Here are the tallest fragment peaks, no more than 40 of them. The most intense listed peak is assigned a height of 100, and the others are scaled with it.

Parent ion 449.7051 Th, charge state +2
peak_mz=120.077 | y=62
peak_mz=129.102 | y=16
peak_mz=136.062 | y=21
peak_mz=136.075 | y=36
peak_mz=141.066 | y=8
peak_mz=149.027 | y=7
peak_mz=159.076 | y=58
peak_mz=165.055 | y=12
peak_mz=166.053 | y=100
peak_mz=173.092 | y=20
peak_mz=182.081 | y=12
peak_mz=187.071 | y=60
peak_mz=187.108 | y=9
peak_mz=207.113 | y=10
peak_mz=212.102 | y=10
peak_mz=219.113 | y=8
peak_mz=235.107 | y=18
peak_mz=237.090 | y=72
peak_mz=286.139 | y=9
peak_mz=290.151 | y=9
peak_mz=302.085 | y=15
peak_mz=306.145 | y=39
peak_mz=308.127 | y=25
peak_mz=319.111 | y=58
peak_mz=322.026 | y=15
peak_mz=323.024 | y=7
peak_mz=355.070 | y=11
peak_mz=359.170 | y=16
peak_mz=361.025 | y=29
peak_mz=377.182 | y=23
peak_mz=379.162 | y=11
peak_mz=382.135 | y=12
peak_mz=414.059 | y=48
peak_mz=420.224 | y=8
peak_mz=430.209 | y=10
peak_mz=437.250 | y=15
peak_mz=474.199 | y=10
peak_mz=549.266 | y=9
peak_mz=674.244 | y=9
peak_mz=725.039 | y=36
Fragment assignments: y1 +M[Oxidation] at 166.053, y2 +A at 237.090, y3 +A at 308.127, y4 +A at 379.162, b2 +DA at 187.071, b3 +V at 286.139, y2-CH4SO at 173.092, y6-CH4SO at 549.266, a2 at 159.076, internal-FAA at 290.151, internal-SFA at 306.145, internal-SFAA at 377.182
Match: DAVSFAAAM[Oxidation] (confident)
Chemical formula: C38H59N9O14S
Monoisotopic mass: 897.3902 Da
Matched intensity: 45%
Measured neutral mass: 897.396 Da

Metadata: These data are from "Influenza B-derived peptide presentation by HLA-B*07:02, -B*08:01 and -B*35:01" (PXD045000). Biological source: Homo sapiens. The sample: strain: C1R.B*35:01; material: B-lymphoblastoid cells; genotype: transfected with HLA-B*35:01; treatment: uninfected; extract: HLA class I peptides immunopurified with W6/32 antibody; fraction: pool 1. The workflow contained no protease digestion step. Spectra from Q Exactive.